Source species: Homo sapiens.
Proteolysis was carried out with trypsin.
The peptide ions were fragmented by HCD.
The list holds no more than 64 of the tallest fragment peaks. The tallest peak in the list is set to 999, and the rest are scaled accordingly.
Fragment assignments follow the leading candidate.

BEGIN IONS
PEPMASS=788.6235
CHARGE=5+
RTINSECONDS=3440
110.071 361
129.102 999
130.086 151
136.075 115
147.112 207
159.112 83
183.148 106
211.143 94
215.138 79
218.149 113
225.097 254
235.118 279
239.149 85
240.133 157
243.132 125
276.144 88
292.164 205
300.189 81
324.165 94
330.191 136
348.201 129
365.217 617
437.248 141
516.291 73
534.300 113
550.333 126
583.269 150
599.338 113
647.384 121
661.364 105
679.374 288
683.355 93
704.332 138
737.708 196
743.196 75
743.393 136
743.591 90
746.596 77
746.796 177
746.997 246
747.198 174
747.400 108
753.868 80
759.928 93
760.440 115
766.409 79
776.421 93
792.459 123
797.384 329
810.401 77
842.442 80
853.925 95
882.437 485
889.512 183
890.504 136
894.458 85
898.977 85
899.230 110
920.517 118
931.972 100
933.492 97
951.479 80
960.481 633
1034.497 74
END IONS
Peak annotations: y1 (147.112); y2 (218.149); y3 (365.217); y7 (810.401); y9 (1034.497); y10^2 (583.269); y12^2 (704.332); y13^2 (753.868); y14^2 (797.384); y15^2 (853.925); y16^2 (882.437); y17^2 (931.972); y18^2 (960.481); y19^3 (683.355); y20^3 (737.708); y24^3 (894.458); y33^5 (746.596); b2 (211.143); b3 (348.201); b5 (534.300); b6 (647.384); b8 (889.512); y1-18 (129.102); y1-17 (130.086); y18-18^2 (951.479); b3-18 (330.191); b5-18 (516.291); a2 (183.148); int. LE-28 (215.138); int. HS (225.097); int. PH (235.118); int. LE (243.132); int. YK (292.164); int. SVL (300.189); int. HSV (324.165); int. HSVL (437.248); immonium H (110.071); immonium Y (136.075); y33^5 13C (746.796); y33^5 13C2 (746.997); y33^5 13C3 (747.198)
Top candidate: LPHSVLLEIQKELLDYKGVGISVLEMSHRSSDFAK [0.99]
Modified residues: none | Elemental formula: C177H288N46O53S | Explained intensity: 76% | Bonds covered: 21 of 34 | Protein: Phosphoserine aminotransferase (PSAT1, Q9Y617) | Organism: Homo sapiens | Precursor neutral mass: 3938.081 Da | Residues whose order the peaks leave open: L1-P2, S4-V5, L7-E8, I9-K11, E12-D15, L24-E25, S27-H28, R29-D32